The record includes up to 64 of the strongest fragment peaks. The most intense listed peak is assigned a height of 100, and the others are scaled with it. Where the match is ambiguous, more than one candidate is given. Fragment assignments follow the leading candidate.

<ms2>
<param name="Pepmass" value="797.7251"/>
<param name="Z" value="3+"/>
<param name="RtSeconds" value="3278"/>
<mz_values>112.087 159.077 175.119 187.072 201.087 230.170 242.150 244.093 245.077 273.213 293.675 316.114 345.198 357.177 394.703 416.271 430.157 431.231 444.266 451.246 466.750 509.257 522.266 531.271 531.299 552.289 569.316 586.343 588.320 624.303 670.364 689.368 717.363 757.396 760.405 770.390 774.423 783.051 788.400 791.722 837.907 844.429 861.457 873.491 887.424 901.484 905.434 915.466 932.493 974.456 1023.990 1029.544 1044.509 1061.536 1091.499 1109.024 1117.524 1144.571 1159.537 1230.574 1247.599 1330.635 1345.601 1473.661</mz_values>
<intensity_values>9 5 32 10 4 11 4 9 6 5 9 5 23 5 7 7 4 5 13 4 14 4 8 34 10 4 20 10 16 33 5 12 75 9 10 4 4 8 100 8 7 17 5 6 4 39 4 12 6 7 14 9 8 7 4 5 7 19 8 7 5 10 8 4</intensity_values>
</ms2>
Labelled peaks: y(1) (175.12); y(5) (586.34); y(5)^2 (293.68); y(7) (774.42); y(8) (861.46); y(8)^2 (431.23); y(9) (932.49); y(9)^2 (466.75); y(10) (1061.54); y(10)^2 (531.27); y(12) (1247.60); y(12)^2 (624.30); y(16)^2 (837.91); y(19)^2 (974.46); y(20)^2 (1023.99); b(1) (345.20); b(2) (444.27); b(3) (531.30); b(4) (588.32); b(5) (717.36); b(6) (788.40); b(7) (901.48); b(8) (1029.54); b(9) (1144.57); b(11) (1330.64); b(20)^2 (1109.02); y(5)-NH3 (569.32); y(6)-NH3 (670.36); y(7)-NH3 (757.40); y(8)-NH3 (844.43); y(9)-NH3 (915.47); y(10)-NH3 (1044.51); y(10)-H2O^2 (522.27); y(11)-NH3 (1159.54); y(12)-NH3 (1230.57); y(13)-NH3 (1345.60); y(14)-NH3 (1473.66); b(6)-H2O (770.39); a(2) (416.27); a(5) (689.37); a(6) (760.41); a(7) (873.49); p-H2O^3 (791.72); internal-AS (159.08); internal-GE (187.07); internal-EA (201.09); internal-LQ (242.15); internal-QD (244.09); internal-DE (245.08); internal-ADE (316.11); internal-LQD (357.18); internal-QDAD (430.16); Imm-R-NH3 (112.09); tag ion (230.17)
Best hit: (+229.16)-DVSGEALQDADEASSTPTGRR, probability 99%
PTMs: a TMT 6/10/11-plex tag on the N-terminus | Theoretical neutral mass: 2390.1513 Da | Mass error: +0.9 ppm | Intensity explained: 94% | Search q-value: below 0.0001 | From protein: Cytokine-like nuclear factor N-PAC (Ndf, Q8T079) | Precursor neutral mass: 2390.153 Da

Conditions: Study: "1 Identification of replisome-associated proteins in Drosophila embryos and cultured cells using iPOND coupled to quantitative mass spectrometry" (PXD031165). Source organism: Drosophila melanogaster. Sample conditions: extract: iPOND streptavidin pull-down of EdU-labelled nascent chromatin; multiplexed conditions: EdU pulse and thymidine chase replicates. For digestion, trypsin was used. Fragmentation = HCD.